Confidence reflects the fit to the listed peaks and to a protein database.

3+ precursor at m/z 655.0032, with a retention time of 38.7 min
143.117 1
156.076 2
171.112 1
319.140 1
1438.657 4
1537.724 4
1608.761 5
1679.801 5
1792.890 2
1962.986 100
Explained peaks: 156.08 y1 +H, 319.14 y2 +Y, 1438.66 y13, 1537.72 y14 +V, 1608.76 y15 +A, 1679.80 y16 +A, 1792.89 y17 +L, 171.11 b2 +GL, 143.12 a2, 1962.99 precursor
Top candidate: GLLAAVSSSKASNSKQDYH, high
Elemental formula: C83H135N25O30
Intensity explained: 100%
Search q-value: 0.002
Source protein: Protein ITPRID2 (ITPRID2, P28290)

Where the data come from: Sample from Homo sapiens. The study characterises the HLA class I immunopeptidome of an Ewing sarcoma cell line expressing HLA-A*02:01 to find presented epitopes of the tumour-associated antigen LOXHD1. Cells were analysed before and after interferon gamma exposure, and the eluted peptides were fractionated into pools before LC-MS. Recorded for this sample: run type: fraction series; strain: SK-N-MC expressing HLA-A*02:01; material: cells; health: Ewing sarcoma; treatment: untreated; extract: HLA class I peptides (bb7.2 immunoprecipitation); fraction: 8. The analysis was done without digesting the sample with a protease. Instrument = Orbitrap Fusion.